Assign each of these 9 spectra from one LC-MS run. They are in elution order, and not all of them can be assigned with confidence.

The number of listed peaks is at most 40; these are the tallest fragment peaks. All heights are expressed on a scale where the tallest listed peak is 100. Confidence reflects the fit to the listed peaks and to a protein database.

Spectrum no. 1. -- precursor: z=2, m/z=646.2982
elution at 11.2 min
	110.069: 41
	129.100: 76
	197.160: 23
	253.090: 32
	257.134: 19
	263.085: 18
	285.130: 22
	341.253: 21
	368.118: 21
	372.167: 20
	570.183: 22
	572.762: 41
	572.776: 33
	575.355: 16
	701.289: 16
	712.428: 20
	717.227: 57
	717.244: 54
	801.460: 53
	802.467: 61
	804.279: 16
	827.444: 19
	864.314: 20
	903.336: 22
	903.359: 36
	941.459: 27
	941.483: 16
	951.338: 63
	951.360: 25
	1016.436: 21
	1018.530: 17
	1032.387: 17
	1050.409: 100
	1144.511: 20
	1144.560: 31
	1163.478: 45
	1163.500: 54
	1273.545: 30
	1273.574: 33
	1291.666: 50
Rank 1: KLVSFHDDSDE
Estimated probability: 0.99
Residues whose order the peaks leave open: D8-S9
Peak assignments: 110.069 H immonium; 263.085 y2; 341.253 b3; 368.118 internal HDD; 372.167 internal SFH; 572.762 b10 2+; 575.355 b5; 712.428 b6; 717.227 y6; 827.444 b7; 864.314 y7; 951.338 y8; 1032.387 y9-H2O; 1050.409 y9; 1144.511 b10; 1163.478 y10

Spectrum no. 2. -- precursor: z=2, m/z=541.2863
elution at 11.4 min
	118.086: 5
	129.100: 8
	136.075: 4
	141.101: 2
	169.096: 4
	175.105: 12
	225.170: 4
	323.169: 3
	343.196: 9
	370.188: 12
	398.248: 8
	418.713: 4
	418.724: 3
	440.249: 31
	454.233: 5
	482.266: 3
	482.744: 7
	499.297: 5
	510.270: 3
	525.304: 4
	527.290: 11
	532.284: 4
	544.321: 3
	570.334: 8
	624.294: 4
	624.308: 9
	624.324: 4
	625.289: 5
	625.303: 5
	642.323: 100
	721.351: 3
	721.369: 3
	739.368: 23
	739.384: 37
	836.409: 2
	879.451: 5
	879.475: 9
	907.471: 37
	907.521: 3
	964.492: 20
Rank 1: RLQEDPPAGV
Estimated probability: 0.95
Residues whose order the peaks leave open: R1-Q3
Peak assignments: 118.086 y1; 141.101 internal PA-CO; 169.096 internal PA; 175.105 y2; 323.169 internal PPAG; 343.196 y4; 370.188 b6 2+; 398.248 b3; 418.713 b7 2+; 440.249 y5; 454.233 b8 2+; 482.744 b9 2+; 499.297 a4; 510.270 b4-NH3; 527.290 b4; 532.284 prec-H2O 2+; 624.308 b5-H2O; 625.289 b5-NH3; 642.323 b5; 721.369 b6-H2O; 739.368 b6; 907.471 b8; 964.492 b9

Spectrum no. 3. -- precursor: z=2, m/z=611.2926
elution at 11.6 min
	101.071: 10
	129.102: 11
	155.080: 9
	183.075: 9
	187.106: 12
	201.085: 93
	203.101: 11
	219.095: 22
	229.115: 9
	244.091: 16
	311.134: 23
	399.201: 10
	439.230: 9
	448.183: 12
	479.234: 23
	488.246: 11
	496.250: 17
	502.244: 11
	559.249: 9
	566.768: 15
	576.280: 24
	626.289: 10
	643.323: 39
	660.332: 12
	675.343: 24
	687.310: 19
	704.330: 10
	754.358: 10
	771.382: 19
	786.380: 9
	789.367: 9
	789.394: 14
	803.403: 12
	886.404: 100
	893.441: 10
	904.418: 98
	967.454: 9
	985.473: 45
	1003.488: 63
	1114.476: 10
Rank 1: EAQKGFQDVEA
Estimated probability: 0.95
Residues whose order the peaks leave open: E1-A2, K4-Q7
Peak assignments: 101.071 Q immonium; 183.075 b2-H2O; 201.085 b2; 219.095 y2; 244.091 internal QD; 311.134 b3-H2O; 439.230 b4-H2O; 448.183 internal GFQD; 496.250 b5-H2O; 502.244 b9 2+; 566.768 b10 2+; 643.323 b6-H2O; 771.382 b7-H2O; 789.394 b7; 886.404 b8-H2O; 893.441 y8; 904.418 b8; 985.473 b9-H2O; 1003.488 b9

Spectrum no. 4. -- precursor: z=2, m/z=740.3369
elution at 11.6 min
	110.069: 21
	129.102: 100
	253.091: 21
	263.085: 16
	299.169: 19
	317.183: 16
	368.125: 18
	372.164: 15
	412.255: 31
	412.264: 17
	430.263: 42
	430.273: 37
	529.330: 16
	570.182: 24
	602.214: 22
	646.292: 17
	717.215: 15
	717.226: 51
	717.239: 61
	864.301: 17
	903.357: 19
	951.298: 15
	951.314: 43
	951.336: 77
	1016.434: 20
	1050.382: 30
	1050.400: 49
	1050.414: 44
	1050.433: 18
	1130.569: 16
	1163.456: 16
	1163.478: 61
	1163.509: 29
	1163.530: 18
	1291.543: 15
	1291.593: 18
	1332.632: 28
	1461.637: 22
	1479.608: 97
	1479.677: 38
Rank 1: STKLVSFHDDSDE
Estimated probability: 0.99
Residues whose order the peaks leave open: S1-T2, H8-D10
Peak assignments: 110.069 H immonium; 263.085 y2; 299.169 b3-H2O; 317.183 b3; 372.164 internal SFH; 412.255 b4-H2O; 430.263 b4; 529.330 b5; 646.292 y11 2+; 717.226 y6; 864.301 y7; 951.336 y8; 1050.400 y9; 1130.569 b10; 1163.478 y10; 1291.593 y11; 1332.632 b12

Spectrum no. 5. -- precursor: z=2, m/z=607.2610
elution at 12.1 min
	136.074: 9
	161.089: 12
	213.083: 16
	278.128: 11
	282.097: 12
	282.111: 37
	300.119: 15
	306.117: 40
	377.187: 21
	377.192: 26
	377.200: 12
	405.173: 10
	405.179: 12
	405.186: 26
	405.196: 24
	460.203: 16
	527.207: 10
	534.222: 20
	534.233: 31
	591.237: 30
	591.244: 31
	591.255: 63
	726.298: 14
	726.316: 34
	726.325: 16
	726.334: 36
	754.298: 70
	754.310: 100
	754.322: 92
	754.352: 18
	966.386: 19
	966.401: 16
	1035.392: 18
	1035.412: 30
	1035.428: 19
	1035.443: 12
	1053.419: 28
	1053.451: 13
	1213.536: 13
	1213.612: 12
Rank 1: (-17.03)-QGHVEGYPDSAA
Estimated probability: 0.95
Residues whose order the peaks leave open: Q1-H3, P8-D9
Peak assignments: 136.074 Y immonium; 161.089 y2; 278.128 a3; 300.119 internal PDS; 306.117 b3; 377.192 a4; 405.186 b4; 460.203 y5; 527.207 b10 2+; 534.233 b5; 591.255 b6; 726.316 a7; 754.310 b7; 966.401 b9; 1035.412 b10-H2O; 1053.419 b10

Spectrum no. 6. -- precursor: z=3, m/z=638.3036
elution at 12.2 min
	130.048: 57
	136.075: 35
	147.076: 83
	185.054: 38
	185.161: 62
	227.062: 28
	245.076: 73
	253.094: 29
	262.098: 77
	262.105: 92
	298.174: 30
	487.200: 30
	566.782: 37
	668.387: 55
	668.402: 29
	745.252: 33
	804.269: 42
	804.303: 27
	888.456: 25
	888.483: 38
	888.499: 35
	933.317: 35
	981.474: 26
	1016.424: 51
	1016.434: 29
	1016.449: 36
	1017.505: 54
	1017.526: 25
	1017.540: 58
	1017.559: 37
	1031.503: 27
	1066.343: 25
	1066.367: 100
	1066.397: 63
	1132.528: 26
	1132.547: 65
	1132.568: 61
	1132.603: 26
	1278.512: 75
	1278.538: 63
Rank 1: unknown

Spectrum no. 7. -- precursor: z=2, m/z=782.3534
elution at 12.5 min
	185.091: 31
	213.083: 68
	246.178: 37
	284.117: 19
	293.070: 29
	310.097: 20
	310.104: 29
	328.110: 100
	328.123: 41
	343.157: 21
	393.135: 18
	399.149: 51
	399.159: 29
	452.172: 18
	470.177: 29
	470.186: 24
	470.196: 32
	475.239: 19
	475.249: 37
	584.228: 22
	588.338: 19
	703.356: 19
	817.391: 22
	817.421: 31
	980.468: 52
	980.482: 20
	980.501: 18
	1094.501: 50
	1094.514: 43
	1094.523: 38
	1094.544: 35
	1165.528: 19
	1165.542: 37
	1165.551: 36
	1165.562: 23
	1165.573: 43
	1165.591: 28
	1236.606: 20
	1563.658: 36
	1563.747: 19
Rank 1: DPDAANYNDINDVK
Estimated probability: 0.99
Residues whose order the peaks leave open: D1-P2, N11-D12, V13-K14
Peak assignments: 185.091 a2; 213.083 b2; 246.178 y2; 310.104 b3-H2O; 328.110 b3; 343.157 internal NDI; 399.149 b4; 452.172 b5-H2O; 470.186 b5; 475.249 y4; 584.228 b6; 588.338 y5; 703.356 y6; 817.391 y7; 980.468 y8; 1094.514 y9; 1165.551 y10; 1236.606 y11

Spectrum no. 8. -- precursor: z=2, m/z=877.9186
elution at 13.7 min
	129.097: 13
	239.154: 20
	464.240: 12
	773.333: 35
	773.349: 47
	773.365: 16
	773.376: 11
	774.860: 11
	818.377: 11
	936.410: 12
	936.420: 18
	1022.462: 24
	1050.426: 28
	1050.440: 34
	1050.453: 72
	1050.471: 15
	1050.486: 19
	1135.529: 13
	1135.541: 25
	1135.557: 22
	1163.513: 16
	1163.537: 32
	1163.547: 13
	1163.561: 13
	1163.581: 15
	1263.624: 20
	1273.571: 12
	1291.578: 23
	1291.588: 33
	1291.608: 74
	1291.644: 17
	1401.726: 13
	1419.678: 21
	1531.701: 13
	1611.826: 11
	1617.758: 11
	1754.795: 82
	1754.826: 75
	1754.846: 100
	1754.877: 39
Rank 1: unidentified

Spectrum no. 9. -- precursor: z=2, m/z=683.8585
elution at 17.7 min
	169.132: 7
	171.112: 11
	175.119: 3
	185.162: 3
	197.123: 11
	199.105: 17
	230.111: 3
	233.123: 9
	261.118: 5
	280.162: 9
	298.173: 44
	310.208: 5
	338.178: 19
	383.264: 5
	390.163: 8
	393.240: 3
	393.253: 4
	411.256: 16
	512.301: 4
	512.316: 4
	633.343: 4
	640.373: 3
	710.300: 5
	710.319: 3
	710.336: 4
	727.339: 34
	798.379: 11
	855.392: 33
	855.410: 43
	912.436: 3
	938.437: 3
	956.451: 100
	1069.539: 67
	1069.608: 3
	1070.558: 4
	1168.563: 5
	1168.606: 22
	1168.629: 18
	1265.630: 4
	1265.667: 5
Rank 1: no reliable match

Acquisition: Organism: Homo sapiens. Conditions of this sample: run type: fraction series; strain: IHW09084; material: HLA-homozygous B lymphoblastoid cells; medium: RPMI with 15% fetal bovine serum and sodium pyruvate; extract: HLA-DQ-bound peptides (SPVL3 antibody affinity eluate); fraction: RP-HPLC fraction 17. Note that the peptides were measured with no protease digestion. The instrument in this experiment was TripleTOF 5600.